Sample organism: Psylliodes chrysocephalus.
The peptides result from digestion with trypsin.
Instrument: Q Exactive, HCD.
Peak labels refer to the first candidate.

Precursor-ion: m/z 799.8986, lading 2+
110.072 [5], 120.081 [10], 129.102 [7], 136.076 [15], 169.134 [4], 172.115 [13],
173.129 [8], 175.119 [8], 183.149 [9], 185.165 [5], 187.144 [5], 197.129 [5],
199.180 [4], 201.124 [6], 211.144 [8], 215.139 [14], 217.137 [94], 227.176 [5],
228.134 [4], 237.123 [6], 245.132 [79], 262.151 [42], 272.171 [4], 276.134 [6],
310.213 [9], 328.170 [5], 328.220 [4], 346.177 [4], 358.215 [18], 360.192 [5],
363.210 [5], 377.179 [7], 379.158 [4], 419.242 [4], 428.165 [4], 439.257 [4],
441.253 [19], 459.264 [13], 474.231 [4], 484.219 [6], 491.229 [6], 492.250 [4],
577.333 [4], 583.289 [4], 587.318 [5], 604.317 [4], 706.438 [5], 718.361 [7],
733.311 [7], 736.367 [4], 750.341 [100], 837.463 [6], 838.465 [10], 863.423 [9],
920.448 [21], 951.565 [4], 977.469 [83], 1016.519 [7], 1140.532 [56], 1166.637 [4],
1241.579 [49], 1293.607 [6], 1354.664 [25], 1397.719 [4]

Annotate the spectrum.
175.12: y1 +R; 262.15: y2 +S; 377.18: y3 +D; 750.34: y6 +PFE; 863.42: y7 +I; 920.45: y8 +G; 977.47: y9 +G; 1140.53: y10 +Y; 1241.58: y11 +T; 1354.66: y12 +L; 245.13: b2 +MI; 358.22: b3 +L; 459.26: b4 +T; 736.37: b7 +YGG; 733.31: y6-NH3; 441.25: b4-H2O; 604.32: b5-H2O; 718.36: b7-H2O; 217.14: a2; 183.15: internal IP-CO; 187.14: internal LT-CO; 197.13: internal LT-H2O; 199.18: internal IL-CO; 211.14: internal IP; 215.14: internal LT; 227.18: internal IL; 228.13: internal GGI; 310.21: internal ILT-H2O; 328.22: internal ILT; 379.16: internal TYGG; 120.08: F immonium; 136.08: Y immonium

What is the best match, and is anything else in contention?
1. MILTYGGIPFEDSR - high

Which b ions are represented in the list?
b2, b3, b4 and b7.

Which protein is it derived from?
glutathione transferase (PSYICH_LOCUS2702, A0A9P0CK29), residues 21 to 34.

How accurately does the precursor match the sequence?
theoretical_mz=799.8978; error=+1.0 ppm.